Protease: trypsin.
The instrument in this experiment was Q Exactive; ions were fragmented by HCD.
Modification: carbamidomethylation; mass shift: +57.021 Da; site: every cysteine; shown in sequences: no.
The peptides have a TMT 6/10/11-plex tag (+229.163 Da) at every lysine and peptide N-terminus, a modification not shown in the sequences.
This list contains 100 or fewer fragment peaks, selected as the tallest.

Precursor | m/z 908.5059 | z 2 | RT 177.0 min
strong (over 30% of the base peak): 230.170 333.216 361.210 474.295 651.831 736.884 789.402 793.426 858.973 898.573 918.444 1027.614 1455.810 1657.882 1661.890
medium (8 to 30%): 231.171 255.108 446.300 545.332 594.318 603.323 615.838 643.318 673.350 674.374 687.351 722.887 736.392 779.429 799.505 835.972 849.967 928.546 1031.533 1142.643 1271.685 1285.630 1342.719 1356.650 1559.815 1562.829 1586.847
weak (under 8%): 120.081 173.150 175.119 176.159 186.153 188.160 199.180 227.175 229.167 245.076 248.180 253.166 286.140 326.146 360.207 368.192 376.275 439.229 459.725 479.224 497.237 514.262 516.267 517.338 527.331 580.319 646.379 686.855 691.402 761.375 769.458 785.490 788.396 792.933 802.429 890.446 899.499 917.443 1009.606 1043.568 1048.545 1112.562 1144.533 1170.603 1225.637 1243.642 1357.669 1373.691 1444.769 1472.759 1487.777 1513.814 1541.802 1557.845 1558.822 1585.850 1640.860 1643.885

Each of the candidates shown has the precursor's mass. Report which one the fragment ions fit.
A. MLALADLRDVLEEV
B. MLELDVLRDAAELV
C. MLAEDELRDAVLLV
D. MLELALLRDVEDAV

Best fit: C
Matched b and y ions stand at 7 for A, 9 for B, 24 for C and 5 for D.

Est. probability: 99%
Matched peaks:
199.180 internal LL-CO
227.175 internal LL
230.170 cleaved tag
231.171 y(2)
245.076 internal ED
286.140 internal DAV
333.216 a(1)
361.210 b(1)
446.300 a(2)
474.295 b(2)
514.262 internal DELR
517.338 a(3)
545.332 b(3)
594.318 b(8)^2
643.318 b(9)-NH3^2
646.379 a(4)
651.831 b(9)^2
674.374 b(4)
687.351 b(10)^2
736.884 b(11)^2
785.490 y(7)
789.402 b(5)
793.426 b(12)^2
849.967 b(13)^2
890.446 a(6)
898.573 y(8)
899.499 precursor-H2O^2
918.444 b(6)
1009.606 y(9)-H2O
1027.614 y(9)
1031.533 b(7)
1142.643 y(10)
1170.603 b(8)-NH3
1271.685 y(11)
1285.630 b(9)-NH3
1342.719 y(12)
1373.691 b(10)
1444.769 a(11)
1455.810 y(13)
1472.759 b(11)
1557.845 a(12)
1585.850 b(12)